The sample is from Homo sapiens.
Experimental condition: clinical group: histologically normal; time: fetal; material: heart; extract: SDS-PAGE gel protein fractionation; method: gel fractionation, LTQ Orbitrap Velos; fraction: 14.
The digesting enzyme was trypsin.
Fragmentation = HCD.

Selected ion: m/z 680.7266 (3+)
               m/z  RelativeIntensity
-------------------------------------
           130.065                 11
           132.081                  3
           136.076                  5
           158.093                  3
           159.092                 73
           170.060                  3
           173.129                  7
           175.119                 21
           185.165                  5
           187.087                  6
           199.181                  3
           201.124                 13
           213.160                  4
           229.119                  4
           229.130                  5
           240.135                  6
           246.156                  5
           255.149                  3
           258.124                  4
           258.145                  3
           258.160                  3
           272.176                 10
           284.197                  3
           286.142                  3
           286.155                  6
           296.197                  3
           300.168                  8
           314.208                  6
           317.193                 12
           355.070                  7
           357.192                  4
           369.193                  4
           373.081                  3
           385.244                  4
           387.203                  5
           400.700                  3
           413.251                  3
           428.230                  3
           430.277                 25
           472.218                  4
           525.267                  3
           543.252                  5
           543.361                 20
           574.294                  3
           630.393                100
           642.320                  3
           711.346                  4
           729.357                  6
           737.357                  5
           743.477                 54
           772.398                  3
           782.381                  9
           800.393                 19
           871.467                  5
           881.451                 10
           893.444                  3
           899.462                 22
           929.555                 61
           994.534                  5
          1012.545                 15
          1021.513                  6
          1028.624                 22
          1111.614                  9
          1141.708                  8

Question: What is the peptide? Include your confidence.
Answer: EKDGLWAVLVWLSIIAAR, secure, 99%

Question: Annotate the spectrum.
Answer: 158.093 (y1-NH3), 159.092 (imm W), 173.129 (int LS-CO), 175.119 (y1), 185.165 (int VL-CO), 187.087 (b3^2+), 201.124 (int LS), 213.160 (int VL), 229.130 (y2-NH3), 240.135 (b2-H2O), 246.156 (y2), 258.124 (int WA), 258.145 (b2), 258.160 (int VW-CO), 284.197 (int AVL), 286.142 (int DGL), 286.155 (int VW), 296.197 (int LSI-H2O), 300.168 (y3-NH3), 314.208 (int LSI), 317.193 (y3), 357.192 (int GLW), 369.193 (int WLS-H2O), 385.244 (int SIIA), 387.203 (int WLS), 400.700 (b7^2+), 413.251 (y4-NH3), 428.230 (int GLWA), 430.277 (y4), 472.218 (int DGLW), 525.267 (b5-H2O), 543.361 (y5), 630.393 (y6), 711.346 (b6-H2O), 729.357 (b6), 743.477 (y7), 772.398 (a7), 782.381 (b7-H2O), 800.393 (b7), 871.467 (a8), 881.451 (b8-H2O), 899.462 (b8), 929.555 (y8), 994.534 (b9-H2O), 1012.545 (b9), 1028.624 (y9), 1111.614 (b10), 1141.708 (y10)